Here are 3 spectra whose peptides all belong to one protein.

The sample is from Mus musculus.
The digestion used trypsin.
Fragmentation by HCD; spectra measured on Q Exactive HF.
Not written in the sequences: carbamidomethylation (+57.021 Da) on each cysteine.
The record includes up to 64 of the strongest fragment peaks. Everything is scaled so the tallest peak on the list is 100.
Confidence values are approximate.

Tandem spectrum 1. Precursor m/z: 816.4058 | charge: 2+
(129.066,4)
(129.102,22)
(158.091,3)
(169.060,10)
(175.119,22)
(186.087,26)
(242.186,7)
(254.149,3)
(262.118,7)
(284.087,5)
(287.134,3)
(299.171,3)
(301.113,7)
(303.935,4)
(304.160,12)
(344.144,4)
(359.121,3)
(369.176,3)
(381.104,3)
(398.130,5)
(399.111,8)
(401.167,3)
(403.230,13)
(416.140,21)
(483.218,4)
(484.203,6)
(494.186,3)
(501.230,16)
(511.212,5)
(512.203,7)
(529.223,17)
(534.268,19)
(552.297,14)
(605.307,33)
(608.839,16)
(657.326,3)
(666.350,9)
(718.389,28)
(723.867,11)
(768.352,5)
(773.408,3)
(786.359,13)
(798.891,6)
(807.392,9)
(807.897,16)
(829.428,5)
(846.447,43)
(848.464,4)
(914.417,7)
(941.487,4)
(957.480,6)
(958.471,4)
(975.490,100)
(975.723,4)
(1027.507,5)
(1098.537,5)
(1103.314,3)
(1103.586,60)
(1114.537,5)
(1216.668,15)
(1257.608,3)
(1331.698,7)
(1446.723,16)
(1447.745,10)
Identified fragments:
175.119  y1
304.160  y2
403.230  y3
534.268  y4
605.307  y5
718.389  y6
846.447  y7
975.490  y8
1103.586  y9
552.297  y9^2
1216.668  y10
608.839  y10^2
1331.698  y11
666.350  y11^2
1446.723  y12
723.867  y12^2
186.087  b2
301.113  b3
416.140  b4
529.223  b5
786.359  b7
914.417  b8
1027.507  b9
1098.537  b10
287.134  y2-NH3
829.428  y7-NH3
957.480  y8-H2O
958.471  y8-NH3
169.060  b2-NH3
284.087  b3-NH3
398.130  b4-H2O
399.111  b4-NH3
511.212  b5-H2O
768.352  b7-H2O
158.091  a2
501.230  a5
807.392  p-H2O^2
807.897  p-NH3^2
242.186  LK internal
344.144  DDL internal
359.121  QDD internal
Possible sequences:
#1 GQDDLKEQLAMVER (secure, 99%)

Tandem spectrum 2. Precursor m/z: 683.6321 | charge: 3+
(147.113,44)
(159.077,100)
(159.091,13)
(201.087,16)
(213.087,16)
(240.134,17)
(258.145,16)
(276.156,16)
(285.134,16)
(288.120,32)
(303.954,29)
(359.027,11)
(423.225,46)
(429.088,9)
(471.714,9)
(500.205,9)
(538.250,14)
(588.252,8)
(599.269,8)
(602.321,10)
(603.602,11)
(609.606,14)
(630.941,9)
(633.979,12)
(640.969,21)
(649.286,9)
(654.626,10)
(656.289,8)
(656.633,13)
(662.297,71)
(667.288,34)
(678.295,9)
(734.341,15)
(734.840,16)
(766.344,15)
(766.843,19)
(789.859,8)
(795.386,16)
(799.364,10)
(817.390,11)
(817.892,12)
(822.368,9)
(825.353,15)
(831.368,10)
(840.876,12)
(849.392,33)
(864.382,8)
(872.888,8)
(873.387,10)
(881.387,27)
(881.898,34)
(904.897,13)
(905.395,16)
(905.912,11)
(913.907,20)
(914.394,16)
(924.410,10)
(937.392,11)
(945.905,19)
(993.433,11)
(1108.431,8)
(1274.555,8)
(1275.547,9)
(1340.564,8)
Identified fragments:
147.113  y1
276.156  y2
423.225  y3
538.250  y4
667.288  y5
795.386  y6
471.714  y7^2
1274.555  y10
766.344  y12^2
881.387  y14^2
945.905  y15^2
630.941  y15^3
654.626  y16^3
159.077  b2
288.120  b3
993.433  b9
258.145  y2-H2O
649.286  y5-H2O
924.410  y7-H2O
734.341  y12-CH4SO^2
849.392  y14-CH4SO^2
872.888  y14-NH3^2
913.907  y15-CH4SO^2
937.392  y15-NH3^2
500.205  b5-H2O
662.297  p-CH4SO^3
201.087  AE internal
734.840  y12-CH4SO^2 isotope
766.843  y12^2 isotope
873.387  y14-NH3^2 isotope
Possible sequences:
#1 SAETEKEM[Oxidation]ANM[Oxidation]KEDFEK (secure, 99%)

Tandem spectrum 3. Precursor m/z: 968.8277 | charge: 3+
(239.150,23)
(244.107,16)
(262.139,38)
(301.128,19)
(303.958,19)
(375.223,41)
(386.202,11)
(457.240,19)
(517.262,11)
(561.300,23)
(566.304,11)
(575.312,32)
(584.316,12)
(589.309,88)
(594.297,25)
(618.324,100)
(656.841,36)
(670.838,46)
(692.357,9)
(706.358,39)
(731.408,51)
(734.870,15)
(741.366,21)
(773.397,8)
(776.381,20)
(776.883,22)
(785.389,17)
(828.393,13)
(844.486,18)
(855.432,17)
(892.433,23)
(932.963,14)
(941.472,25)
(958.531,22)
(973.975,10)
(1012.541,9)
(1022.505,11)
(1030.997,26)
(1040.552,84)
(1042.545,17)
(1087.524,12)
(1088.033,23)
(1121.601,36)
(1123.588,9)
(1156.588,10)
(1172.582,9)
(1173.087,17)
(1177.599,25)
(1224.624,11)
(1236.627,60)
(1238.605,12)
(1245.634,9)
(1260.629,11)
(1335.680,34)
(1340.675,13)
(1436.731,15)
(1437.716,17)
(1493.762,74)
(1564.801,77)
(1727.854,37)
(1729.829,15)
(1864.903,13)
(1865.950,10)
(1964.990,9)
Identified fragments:
262.139  y2
375.223  y3
561.300  y4
618.324  y5
731.408  y6
844.486  y7
958.531  y8
1121.601  y9
1236.627  y10
1335.680  y11
1436.731  y12
1493.762  y13
1564.801  y14
1727.854  y15
1864.903  y16
932.963  y16^2
1224.624  y21^2
386.202  b4
457.240  b5
594.297  b6
741.366  b7
828.393  b8
941.472  b9
1040.552  b10
1177.599  b11
589.309  b11^2
1340.675  b12
670.838  b12^2
706.358  b13^2
734.870  b14^2
785.389  b15^2
892.433  b17^2
973.975  b18^2
1030.997  b19^2
1087.524  b20^2
1172.582  b22^2
855.432  y15-H2O^2
239.150  b3-H2O
776.381  b15-H2O^2
776.883  b15-NH3^2
566.304  a6
244.107  GW internal
301.128  HY internal
1088.033  b20^2 isotope
1173.087  b22^2 isotope
Possible sequences:
#1 GKAEAHFSLVHYAGTVDYNIIGWLDK (secure, 99%)

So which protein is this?
Myosin-4 (Myh4, Q5SX39).